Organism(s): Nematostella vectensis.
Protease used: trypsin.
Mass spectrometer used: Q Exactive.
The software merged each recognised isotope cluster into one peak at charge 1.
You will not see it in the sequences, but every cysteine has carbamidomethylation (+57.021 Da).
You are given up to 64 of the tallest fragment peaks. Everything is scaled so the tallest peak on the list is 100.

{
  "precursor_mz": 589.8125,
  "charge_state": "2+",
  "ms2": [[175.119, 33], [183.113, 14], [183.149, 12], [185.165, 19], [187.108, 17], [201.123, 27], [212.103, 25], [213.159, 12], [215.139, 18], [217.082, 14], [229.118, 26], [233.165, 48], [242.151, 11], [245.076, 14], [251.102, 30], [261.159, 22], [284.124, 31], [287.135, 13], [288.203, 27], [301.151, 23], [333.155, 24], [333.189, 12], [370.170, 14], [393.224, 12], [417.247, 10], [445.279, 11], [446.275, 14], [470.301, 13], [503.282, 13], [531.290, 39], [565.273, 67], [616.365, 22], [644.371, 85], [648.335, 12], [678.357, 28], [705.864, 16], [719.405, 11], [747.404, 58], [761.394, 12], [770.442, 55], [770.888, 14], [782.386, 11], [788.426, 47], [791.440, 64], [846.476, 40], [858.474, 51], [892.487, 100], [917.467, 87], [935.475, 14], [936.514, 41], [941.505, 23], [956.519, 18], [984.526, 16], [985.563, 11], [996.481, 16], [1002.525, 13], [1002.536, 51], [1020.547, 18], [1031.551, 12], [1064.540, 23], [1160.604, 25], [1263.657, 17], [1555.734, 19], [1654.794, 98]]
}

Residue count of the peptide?
10 residues in total.

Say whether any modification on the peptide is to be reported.
No.

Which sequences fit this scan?
SAQTFLNEIR - 0.99

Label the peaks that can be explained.
175.119 → y1
287.135 → b3
288.203 → y2
301.151 → AQT internal
370.170 → b4-H2O
417.247 → y3
531.290 → y4
644.371 → y5
648.335 → b6
791.440 → y6
892.487 → y7
1002.536 → y8-H2O
1020.547 → y8

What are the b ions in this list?
b3 and b6.

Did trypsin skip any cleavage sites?
None were missed.

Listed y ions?
y1, y2, y3, y4, y5, y6, y7 and y8.

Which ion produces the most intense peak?
Ion y7 is the peak at m/z 892.487: the last 7 residues (TFLNEIR), charge 1+.